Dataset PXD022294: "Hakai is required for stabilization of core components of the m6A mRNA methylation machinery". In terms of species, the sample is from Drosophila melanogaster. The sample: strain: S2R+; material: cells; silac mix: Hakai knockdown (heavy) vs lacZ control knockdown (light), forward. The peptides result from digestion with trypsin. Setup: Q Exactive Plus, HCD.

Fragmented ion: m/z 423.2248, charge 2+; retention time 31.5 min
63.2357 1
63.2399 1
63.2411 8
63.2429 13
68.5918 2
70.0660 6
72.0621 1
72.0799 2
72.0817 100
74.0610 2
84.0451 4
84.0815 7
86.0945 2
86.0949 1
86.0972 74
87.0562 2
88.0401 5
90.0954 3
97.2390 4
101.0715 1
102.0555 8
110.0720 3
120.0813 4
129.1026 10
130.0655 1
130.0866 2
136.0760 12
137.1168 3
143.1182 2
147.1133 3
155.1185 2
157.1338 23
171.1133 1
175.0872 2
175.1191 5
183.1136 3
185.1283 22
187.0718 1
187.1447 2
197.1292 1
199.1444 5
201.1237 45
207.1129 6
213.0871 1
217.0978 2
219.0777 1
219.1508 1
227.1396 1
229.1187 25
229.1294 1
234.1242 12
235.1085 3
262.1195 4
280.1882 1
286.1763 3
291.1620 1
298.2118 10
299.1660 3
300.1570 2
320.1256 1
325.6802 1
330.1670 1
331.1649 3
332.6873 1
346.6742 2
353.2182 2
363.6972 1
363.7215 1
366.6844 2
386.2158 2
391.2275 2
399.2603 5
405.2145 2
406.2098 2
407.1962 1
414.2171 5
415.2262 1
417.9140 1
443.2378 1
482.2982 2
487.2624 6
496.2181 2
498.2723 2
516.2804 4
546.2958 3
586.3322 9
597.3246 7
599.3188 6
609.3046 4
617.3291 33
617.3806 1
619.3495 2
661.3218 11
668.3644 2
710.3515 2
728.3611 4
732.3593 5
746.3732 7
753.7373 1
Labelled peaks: Imm-L/I = 86.10, a2+ = 157.13, b2+ = 185.13, b6+ = 661.32, y5-CH4SO+ = 597.32, y6+ = 732.36, y3+ = 399.26, Imm-D = 88.04, parent-H2O++ = 414.22, y2+ = 286.18, y5++ = 331.16, y5-CH4SO++ = 299.17, y4+ = 546.30, parent-CH4SO++ = 391.23, y6-CH4SO+ = 668.36, y4-CH4SO+ = 482.30, Imm-T = 74.06, y6++ = 366.68, b3+ = 300.16
Putative peptide: LADM[Oxidation]LTR[Label:13C(6)15N(4)] - 0.75; alternatively other - 0.25
Observed mass: 844.435 Da